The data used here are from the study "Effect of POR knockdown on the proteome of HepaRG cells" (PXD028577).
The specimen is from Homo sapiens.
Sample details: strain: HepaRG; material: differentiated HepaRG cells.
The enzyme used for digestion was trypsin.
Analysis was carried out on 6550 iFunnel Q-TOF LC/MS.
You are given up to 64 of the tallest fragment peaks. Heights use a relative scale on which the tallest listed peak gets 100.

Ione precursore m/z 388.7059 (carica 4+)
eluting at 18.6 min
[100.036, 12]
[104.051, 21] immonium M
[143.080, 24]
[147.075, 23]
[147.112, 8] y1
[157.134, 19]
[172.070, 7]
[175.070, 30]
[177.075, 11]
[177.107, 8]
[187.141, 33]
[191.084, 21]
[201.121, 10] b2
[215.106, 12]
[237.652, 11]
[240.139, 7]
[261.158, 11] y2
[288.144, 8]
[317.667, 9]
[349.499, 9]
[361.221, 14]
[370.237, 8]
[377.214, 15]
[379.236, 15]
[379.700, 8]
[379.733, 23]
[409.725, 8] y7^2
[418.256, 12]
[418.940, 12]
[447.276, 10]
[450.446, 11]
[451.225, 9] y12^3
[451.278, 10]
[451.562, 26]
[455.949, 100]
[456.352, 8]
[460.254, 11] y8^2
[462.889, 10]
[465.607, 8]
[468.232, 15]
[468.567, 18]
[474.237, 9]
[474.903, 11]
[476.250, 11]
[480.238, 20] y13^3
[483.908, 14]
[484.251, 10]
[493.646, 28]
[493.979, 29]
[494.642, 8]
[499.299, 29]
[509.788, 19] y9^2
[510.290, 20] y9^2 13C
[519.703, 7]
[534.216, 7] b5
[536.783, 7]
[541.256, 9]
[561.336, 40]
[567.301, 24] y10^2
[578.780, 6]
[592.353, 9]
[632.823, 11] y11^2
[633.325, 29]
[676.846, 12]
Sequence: LSSMDVTHAHLVNK (good, 90%)
Modified residues: none
Formula: C66H110N20O21S
Explained intensity: 18%
Bonds covered: 9 of 13
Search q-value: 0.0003
From protein: Glycine N-acyltransferase (GLYAT, Q6IB77)
Position in protein: 170-183